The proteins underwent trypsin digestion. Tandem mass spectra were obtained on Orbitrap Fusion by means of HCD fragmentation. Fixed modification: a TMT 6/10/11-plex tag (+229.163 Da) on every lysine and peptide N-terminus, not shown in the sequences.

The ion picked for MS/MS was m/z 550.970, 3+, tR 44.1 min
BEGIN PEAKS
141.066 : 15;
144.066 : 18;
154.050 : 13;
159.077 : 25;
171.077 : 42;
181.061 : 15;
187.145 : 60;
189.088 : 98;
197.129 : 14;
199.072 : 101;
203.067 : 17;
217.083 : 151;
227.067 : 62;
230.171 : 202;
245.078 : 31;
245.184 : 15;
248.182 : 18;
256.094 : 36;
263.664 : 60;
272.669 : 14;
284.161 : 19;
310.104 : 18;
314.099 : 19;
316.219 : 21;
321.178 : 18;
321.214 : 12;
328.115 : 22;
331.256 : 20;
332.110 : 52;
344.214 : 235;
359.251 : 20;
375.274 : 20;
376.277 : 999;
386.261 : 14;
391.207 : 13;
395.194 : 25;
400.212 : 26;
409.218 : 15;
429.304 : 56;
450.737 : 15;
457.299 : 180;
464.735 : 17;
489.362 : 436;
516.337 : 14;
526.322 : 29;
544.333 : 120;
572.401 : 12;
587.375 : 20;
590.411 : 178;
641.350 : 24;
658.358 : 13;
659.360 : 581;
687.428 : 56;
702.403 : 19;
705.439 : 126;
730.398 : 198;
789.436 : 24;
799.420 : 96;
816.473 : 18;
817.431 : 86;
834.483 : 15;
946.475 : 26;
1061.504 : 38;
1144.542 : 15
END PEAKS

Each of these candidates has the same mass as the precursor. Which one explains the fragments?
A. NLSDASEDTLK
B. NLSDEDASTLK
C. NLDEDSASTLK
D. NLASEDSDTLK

Selected: A, NLSDASEDTLK. Number of matched b and y ions: 14 for A, 9 for B, 7 for C and 9 for D.

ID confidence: confident, 99%
Fragment matches: 141.066 internal AS-H2O; 159.077 internal AS; 189.088 internal SE-CO; 199.072 internal SE-H2O; 203.067 internal SD; 217.083 internal SE; 227.067 internal ED-H2O; 230.171 cleaved tag; 245.078 internal ED; 245.184 y2++; 314.099 internal SED-H2O; 316.219 a1+; 332.110 internal SED; 344.214 b1+; 359.251 y1-NH3+; 376.277 y1+; 429.304 a2+; 457.299 b2+; 489.362 y2+; 516.337 a3+; 526.322 b3-H2O+; 544.333 b3+; 572.401 y3-H2O+; 590.411 y3+; 641.350 b4-H2O+; 659.360 b4+; 687.428 y4-H2O+; 702.403 a5+; 705.439 y4+; 730.398 b5+; 789.436 a6+; 799.420 b6-H2O+; 816.473 y5-H2O+; 817.431 b6+; 834.483 y5+; 946.475 b7+; 1061.504 b8+; 1144.542 b9-H2O+